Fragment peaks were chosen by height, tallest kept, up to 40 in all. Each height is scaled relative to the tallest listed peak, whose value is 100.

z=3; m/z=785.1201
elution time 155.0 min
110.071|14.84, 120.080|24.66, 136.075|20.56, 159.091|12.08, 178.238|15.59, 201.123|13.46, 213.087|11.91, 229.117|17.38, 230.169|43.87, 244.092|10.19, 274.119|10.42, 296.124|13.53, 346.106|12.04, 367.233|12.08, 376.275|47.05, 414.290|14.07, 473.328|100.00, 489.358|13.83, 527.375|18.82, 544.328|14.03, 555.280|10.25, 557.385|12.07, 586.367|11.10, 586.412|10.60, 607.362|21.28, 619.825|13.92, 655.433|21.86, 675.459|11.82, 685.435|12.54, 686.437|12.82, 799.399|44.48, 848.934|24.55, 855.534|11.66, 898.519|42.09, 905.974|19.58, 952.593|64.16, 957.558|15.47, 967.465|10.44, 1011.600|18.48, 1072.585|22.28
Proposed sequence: (tmt)-LALQQDLTSMAPGLVIQAVR
How sure: probable
Modifications: a TMT 6/10/11-plex tag on the N-terminus
Theoretical neutral mass: 2352.3402 Da
Precursor mass error: -0.7 ppm
Share of listed intensity explained: 32%
Backbone bonds with an ion: 9 of 19
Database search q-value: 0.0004
Protein match: Erlin (ERLIN2, A0ABI7ZYQ8)
Residues: 156-175
Organism: Felis catus
Precursor neutral mass: 2352.338 Da
Explained peaks:
* 586.367 = y5
* 685.435 = y6 +V
* 855.534 = y8 +GL
* 952.593 = y9 +P
* 414.290 = b2 +(tmt)-LA
* 527.375 = b3 +L
* 655.433 = b4 +Q
* 898.519 = b6 +QD
* 1011.600 = b7 +L
* 367.233 = int. PGLV
* 230.169 = tag ion

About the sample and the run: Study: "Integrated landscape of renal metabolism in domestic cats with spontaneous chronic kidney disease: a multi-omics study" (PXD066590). Sample from Felis catus. Sample details: material: kidney cortex. Protease for the digest: trypsin. Acquired on Orbitrap Fusion Lumos.